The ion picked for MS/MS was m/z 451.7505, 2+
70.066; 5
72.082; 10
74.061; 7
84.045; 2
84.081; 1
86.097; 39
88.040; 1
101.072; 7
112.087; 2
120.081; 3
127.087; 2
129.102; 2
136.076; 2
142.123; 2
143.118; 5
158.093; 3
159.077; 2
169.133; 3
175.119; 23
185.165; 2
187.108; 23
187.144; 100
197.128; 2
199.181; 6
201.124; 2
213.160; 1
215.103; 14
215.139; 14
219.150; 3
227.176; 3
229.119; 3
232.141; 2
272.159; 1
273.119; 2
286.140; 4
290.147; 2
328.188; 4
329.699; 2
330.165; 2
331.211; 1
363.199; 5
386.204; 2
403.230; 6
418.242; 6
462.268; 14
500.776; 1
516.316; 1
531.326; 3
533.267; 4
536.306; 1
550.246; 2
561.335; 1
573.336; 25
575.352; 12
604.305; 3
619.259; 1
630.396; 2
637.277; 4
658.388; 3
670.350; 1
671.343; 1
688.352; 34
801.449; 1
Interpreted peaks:
175.119,y1
290.147,y2
403.230,y3
516.316,y4
573.336,y5
801.449,y7
215.139,b2
330.165,b3
158.093,y1-NH3
273.119,y2-NH3
386.204,y3-NH3
670.350,y6-H2O
671.343,y6-NH3
197.128,b2-H2O
74.061,a1
187.144,a2
199.181,internal LI-CO
201.124,internal LD-CO
227.176,internal LI
229.119,internal LD
286.140,internal LDG
86.097,Imm-L/I
88.040,Imm-D
112.087,Imm-R-NH3
Candidate sequences:
#1 TLDGLIDR: near certain
Error: -0.5 ppm; Matched intensity: 57%; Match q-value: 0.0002; Organism: Frankia alni; Order not shown by the fragments: none
Likely co-fragmented peptide: DVLLVTSR/2 at m/z 451.77, with b2 215.103, b3 328.188, y3 363.199, y4 462.268, y5 575.352

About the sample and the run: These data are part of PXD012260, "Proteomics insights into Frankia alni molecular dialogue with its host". The sample was obtained from Frankia alni ACN14a. Recorded for this sample: strain: ACN14a. Proteolytic enzyme: trypsin. Spectrometer: Q Exactive.